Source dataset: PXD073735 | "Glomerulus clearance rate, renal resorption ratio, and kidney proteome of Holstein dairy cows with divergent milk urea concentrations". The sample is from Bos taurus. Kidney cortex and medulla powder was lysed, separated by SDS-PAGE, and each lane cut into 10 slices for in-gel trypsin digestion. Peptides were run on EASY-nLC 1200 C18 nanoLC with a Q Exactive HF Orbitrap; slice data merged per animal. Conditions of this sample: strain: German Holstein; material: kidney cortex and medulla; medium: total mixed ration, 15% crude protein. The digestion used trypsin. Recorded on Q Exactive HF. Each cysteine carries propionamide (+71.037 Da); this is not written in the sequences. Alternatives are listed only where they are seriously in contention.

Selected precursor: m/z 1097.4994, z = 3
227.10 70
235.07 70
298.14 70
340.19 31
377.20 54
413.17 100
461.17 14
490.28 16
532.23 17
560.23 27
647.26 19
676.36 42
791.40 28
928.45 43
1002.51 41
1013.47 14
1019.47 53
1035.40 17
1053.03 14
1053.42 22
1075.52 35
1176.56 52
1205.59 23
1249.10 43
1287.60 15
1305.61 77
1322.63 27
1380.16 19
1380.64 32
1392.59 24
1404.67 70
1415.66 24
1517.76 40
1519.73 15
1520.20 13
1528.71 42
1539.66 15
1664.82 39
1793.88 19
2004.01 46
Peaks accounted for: y3 377.20 | y4 490.28 | y5 676.36 | y6 791.40 | y7 928.45 | y8 1075.52 | y9 1176.56 | y10 1305.61 | y11 1404.67 | y12 1517.76 | y13 1664.82 | y14 1793.88 | y16 2004.01 | y16 2+ 1002.51 | y17 2+ 1053.03 | y19 2+ 1205.59 | y20 2+ 1249.10 | y21 2+ 1322.63 | y23 2+ 1415.66 | y25 2+ 1528.71 | y25 3+ 1019.47 | b2 235.07 | b4 461.17 | y10-H2O 1287.60 | y25-NH3 2+ 1520.20 | int(PE) 227.10 | int(PEA) 298.14 | int(PLE) 340.19 | int(PEAD) 413.17 | int(PEADF) 560.23 | int(PEADFS) 647.26
Peptide call: SM[+15.9949]PEADFSSW[+31.9898]TPLEFLVETFHDWITEK, fairly confident
Modifications: oxidation on M2 and dioxidation on W10
Molecular formula: C151H212N32O49S
Monoisotopic mass: 3289.4802 Da
Precursor error: -1.2 ppm
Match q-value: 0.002
Protein match: Dihydropteridine reductase (QDPR, Q3T0Z7)
Residues: 191-217
Observed mass: 3289.476 Da